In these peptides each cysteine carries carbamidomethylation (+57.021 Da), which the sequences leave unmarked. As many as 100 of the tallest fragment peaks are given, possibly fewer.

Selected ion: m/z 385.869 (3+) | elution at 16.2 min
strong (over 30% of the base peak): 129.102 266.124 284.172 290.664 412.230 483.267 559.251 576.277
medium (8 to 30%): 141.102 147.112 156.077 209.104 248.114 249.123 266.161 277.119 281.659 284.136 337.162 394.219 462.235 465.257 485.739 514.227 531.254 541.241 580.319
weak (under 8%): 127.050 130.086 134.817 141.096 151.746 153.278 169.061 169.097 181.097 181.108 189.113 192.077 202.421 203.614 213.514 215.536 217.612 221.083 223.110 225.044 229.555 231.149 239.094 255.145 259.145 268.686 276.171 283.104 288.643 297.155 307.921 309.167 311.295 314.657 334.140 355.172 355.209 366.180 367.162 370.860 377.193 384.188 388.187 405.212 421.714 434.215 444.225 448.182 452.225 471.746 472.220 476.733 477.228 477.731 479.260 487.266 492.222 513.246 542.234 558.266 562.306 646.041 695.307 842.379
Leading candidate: KFEGNPAGAHK
Conf.: secure
Also possible: nothing close
Calculated mass: 1154.5833 Da | Bonds covered: 9 of 10 | Source protein: NADP-dependent alcohol dehydrogenase 3 (ADH3, Q24857) | Location: 359-369 | Species: Entamoeba histolytica | Order taken from the database: K1-F2
Peak annotations:
129.102,y(1)-H2O
130.086,y(1)-NH3
141.102,int(PA-CO)
147.112,y(1)
169.097,int(PA)
181.108,int(AH-CO)
209.104,int(AH)
223.110,b(4)-NH3 2+
249.123,int(FE-CO)
259.145,b(2)-NH3
266.124,int(GAH)
266.161,y(2)-H2O
276.171,b(2)
277.119,int(FE)
284.172,y(2)
288.643,b(5) 2+
290.664,y(6) 2+
297.155,int(PAGA)
334.140,int(FEG)
337.162,int(AGAH)
355.209,y(3)
388.187,b(3)-NH3
394.219,y(4)-H2O
405.212,b(3)
412.230,y(4)
434.215,int(PAGAH)
444.225,b(4)-H2O
448.182,int(FEGN)
462.235,b(4)
483.267,y(5)
558.266,b(5)-H2O
559.251,b(5)-NH3
576.277,b(5)
580.319,y(6)

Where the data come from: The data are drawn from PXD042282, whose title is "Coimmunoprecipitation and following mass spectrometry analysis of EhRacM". Organism(s): Entamoeba histolytica HM-1:IMSS. Proteins were digested with trypsin. MS/MS acquired on Orbitrap Fusion Lumos.